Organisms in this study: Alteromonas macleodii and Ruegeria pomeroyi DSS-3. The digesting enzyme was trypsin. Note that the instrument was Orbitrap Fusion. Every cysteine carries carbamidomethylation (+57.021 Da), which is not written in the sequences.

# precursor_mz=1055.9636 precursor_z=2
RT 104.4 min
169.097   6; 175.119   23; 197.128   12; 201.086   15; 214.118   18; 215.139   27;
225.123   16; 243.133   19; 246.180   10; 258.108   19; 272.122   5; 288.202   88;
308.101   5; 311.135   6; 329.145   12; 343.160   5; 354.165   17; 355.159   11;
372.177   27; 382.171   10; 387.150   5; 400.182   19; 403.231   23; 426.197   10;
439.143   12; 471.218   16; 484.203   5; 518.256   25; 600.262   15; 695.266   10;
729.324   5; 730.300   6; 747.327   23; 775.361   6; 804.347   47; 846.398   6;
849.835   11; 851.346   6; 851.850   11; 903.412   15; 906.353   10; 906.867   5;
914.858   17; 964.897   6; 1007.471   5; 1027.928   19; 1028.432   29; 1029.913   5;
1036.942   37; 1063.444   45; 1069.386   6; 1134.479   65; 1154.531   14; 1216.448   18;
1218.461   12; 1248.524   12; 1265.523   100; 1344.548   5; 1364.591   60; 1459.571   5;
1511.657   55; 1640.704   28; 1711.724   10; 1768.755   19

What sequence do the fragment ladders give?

For the precursor at m/z 1055.9636 in charge state 2+, the neutral mass is 2109.913 Da.

Stepping through the y ions from the C-terminus, beginning from water plus a proton (19.018):
y1 175.119: +156.101 = R
y2 288.202: +113.083 = L/I
y3 403.231: +115.029 = D
y4 518.256: +115.025 = D
y(n) 804.347: +286.091 = an open gap
y(n) 903.412: +99.065 = V
y(n) 1063.444: +160.032 = C(+57.02)
y(n) 1134.479: +71.035 = A
y(n) 1265.523: +131.044 = M
y(n) 1511.657: +246.134 = a gap (could be F + V, in either order)
y(n) 1640.704: +129.047 = E
y(n) 1711.724: +71.020 = A
y(n) 1768.755: +57.031 = G
Delta mass, final y ion to intact peptide (MH+): 342.16 = a gap (could be R + W, in either order)

b series, read from the N-terminus, beginning at a proton (1.007):
b(n) 214.118: +213.111 = a gap (could be G + R, or N + V, in either order)
b(n) 343.160: +129.042 = E
b(n) 400.182: +57.022 = G
b(n) 471.218: +71.036 = A
b(n) 600.262: +129.044 = E
b(n) 747.327: +147.065 = F
b(n) 846.398: +99.071 = V
b(n) 1364.591: +518.193 = an open gap

Across the two ladders, b 1364.591 to the complement of y 804.347: 57.01 = G
Across the two ladders, b 1364.591 to the complement of y 518.256: 229.08 = a gap (could be D + N, in either order)

Combined: <213.111>EGAEFVMACVG<229.08>DDLR. These steps give only the mass of each gap. L stands for leucine or isoleucine, which have the same mass.

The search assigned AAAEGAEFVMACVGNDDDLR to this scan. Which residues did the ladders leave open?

213.111: AAA, 213.111 by calculation
229.08: ND, 229.070 by calculation
Total: 2109.910 Da calculated, 2109.913 Da from the precursor.

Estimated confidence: almost certain, 99%
Fragment ions: 1265.523 is y11, 288.202 is y2, 1134.479 is y10, 1364.591 is b14, 1511.657 is y13, 804.347 is y7, 1063.444 is y9, 1640.704 is y14, 518.256 is y4, 747.327 is b8, 175.119 is y1, 403.231 is y3, 1768.755 is y16, 258.108 is int AEG, 400.182 is b5, 214.118 is b3, 471.218 is b6, 903.412 is y8, 201.086 is int AE, 600.262 is b7, 329.145 is int AAEG, 382.171 is b5-H2O, 1711.724 is y15, 846.398 is b9, 730.300 is y6-NH3, 387.150 is int EGAE, 343.160 is b4, 272.122 is int AAE, 729.324 is b8-H2O